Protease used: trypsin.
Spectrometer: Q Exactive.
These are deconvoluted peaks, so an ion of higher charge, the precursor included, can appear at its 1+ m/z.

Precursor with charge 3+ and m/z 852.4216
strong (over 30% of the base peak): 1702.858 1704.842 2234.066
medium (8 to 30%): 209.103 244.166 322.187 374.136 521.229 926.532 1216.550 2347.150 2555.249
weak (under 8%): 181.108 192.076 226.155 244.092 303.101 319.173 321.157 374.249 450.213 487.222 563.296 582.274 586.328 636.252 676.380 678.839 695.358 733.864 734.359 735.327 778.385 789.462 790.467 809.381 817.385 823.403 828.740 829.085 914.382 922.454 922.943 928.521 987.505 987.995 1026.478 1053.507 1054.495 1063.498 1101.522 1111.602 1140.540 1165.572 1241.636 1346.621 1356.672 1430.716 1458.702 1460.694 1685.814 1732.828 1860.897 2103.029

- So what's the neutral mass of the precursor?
  Neutral mass: 2554.243 Da; formula: (m/z − 1.00728) × 3.

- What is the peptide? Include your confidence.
  1. AHIMEIQVNGGKDVAEKVDWC[Carbamidomethyl]R (0.99)

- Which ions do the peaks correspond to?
    181.11 a2
  209.10 b2
  322.19 b3
  521.23 y3
  582.27 b5
  636.25 y4
  695.36 b6
  735.33 y5
  817.39 y14++
  823.40 b7
  828.74 y21+++
  922.45 y16-NH3++
  987.51 y17++
  1063.50 y8
  1165.57 y20-NH3++
  1732.83 y15
  1860.90 y16
  2103.03 y18
  2234.07 y19
  2347.15 y20
  2555.25 p